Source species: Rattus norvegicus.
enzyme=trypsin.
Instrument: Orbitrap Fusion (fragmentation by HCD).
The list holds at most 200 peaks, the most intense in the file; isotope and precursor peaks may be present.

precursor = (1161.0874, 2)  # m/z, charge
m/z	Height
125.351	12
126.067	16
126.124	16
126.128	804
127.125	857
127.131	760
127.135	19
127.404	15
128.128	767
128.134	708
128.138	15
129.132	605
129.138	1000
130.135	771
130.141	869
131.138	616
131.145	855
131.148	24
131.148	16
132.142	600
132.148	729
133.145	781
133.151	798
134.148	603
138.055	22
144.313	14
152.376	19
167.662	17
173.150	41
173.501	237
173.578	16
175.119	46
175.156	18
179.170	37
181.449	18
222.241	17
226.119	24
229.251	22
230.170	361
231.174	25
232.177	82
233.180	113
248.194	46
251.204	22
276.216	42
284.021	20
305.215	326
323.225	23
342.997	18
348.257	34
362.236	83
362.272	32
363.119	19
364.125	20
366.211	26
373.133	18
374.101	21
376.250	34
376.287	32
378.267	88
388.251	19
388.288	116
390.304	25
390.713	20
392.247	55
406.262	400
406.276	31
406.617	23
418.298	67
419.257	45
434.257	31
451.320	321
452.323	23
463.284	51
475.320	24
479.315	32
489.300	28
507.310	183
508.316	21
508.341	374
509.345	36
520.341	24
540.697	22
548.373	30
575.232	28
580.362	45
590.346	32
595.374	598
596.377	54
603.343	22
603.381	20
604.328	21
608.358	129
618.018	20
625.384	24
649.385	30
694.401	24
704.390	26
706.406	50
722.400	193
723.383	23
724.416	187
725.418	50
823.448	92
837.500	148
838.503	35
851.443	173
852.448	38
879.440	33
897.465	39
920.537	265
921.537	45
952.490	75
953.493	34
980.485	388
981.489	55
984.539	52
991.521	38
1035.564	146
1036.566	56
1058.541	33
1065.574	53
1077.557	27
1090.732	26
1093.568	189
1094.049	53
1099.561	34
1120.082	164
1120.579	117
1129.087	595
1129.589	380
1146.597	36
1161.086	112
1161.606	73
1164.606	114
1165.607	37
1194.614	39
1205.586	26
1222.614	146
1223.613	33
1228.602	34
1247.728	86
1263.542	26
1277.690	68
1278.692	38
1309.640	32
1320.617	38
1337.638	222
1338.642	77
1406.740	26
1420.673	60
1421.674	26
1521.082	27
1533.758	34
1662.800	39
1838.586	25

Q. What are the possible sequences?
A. [+304.2071]-TTTNEELEDM[+15.9949]LESGK[+304.2071], 0.99

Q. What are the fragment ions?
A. 126.124 tag reporter, 126.128 tag reporter, 127.125 tag reporter, 127.131 tag reporter, 127.135 tag reporter, 128.128 tag reporter, 128.134 tag reporter, 128.138 tag reporter, 129.132 tag reporter, 129.138 tag reporter, 130.135 tag reporter, 130.141 tag reporter, 131.138 tag reporter, 131.145 tag reporter, 131.148 tag reporter, 131.148 tag reporter, 132.142 tag reporter, 132.148 tag reporter, 133.145 tag reporter, 133.151 tag reporter, 134.148 tag reporter, 305.215 cleaved tag, 373.133 int(NEE), 378.267 a1, 406.262 b1, 451.320 y1, 452.323 y1 isotope, 479.315 a2, 489.300 b2-H2O, 507.310 b2, 508.316 b2 isotope, 508.341 y2, 509.345 y2 isotope, 580.362 a3, 590.346 b3-H2O, 595.374 y3, 596.377 y3 isotope, 608.358 b3, 694.401 a4, 704.390 b4-H2O, 706.406 y4-H2O, 722.400 b4, 724.416 y4, 725.418 y4 isotope, 823.448 a5, 837.500 y5, 838.503 y5 isotope, 851.443 b5, 852.448 b5 isotope, 920.537 y6-CH4SO, 921.537 y6-CH4SO isotope, 952.490 a6, 953.493 a6 isotope, 980.485 b6, 981.489 b6 isotope, 984.539 y6, 1035.564 y7-CH4SO, 1036.566 y7-CH4SO isotope, 1065.574 a7, 1093.568 b7, 1099.561 y7, 1129.087 precursor-CH4SO++, 1129.589 precursor-CH4SO++ isotope, 1161.086 precursor++, 1164.606 y8-CH4SO, 1165.607 y8-CH4SO isotope, 1194.614 a8, 1205.586 b8-NH3, 1222.614 b8, 1223.613 b8 isotope, 1228.602 y8, 1277.690 y9-CH4SO, 1278.692 y9-CH4SO isotope, 1309.640 a9, 1320.617 b9-NH3, 1337.638 b9, 1338.642 b9 isotope, 1406.740 y10-CH4SO, 1420.673 b10-CH4SO, 1421.674 b10-CH4SO isotope, 1533.758 b11-CH4SO, 1662.800 b12-CH4SO